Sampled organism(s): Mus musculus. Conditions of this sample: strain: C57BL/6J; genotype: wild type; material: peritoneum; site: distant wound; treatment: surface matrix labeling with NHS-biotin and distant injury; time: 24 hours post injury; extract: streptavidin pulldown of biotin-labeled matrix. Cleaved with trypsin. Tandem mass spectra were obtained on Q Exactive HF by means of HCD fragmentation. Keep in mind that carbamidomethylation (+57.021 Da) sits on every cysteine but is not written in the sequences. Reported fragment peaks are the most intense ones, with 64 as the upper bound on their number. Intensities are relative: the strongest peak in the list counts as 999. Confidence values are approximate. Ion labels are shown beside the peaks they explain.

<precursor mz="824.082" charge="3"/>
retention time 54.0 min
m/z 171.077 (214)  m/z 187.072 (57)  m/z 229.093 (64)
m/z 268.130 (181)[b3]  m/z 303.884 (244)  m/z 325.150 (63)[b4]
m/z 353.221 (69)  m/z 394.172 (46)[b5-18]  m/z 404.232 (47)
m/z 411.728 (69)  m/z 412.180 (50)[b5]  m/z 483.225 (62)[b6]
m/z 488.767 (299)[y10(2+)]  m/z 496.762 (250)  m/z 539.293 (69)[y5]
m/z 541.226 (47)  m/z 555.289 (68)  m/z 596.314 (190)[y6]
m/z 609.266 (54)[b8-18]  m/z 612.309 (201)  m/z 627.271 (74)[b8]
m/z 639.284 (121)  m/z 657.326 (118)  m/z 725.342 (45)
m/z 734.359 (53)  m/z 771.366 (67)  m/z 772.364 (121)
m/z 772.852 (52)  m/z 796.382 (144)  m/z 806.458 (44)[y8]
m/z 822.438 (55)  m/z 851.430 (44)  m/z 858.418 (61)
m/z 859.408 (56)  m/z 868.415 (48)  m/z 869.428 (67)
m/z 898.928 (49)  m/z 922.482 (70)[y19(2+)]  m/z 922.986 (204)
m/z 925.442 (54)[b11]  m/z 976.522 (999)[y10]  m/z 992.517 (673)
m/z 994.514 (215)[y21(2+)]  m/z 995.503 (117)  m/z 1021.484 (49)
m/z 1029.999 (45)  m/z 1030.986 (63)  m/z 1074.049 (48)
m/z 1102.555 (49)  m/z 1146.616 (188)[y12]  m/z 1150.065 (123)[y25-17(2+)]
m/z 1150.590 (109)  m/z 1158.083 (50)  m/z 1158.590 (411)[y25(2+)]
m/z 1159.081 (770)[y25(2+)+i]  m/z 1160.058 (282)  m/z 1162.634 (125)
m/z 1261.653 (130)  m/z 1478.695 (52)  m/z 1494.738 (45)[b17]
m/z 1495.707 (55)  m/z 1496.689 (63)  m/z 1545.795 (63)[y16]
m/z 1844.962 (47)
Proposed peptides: {"GPP(ox)GSAGSP(ox)GKDGLNGLP(ox)GPIGPP(ox)GPR": "doubtful", "GP(ox)PGSAGSP(ox)GKDGLNGLP(ox)GPIGPP(ox)GPR": "doubtful", "GPP(ox)GSAGSP(ox)GKDGLNGLPGPIGP(ox)P(ox)GPR": "doubtful", "GPP(ox)GSAGSP(ox)GKDGLNGLPGPIGPP(ox)GP(ox)R": "doubtful"}
Neutral mass: 2469.224 Da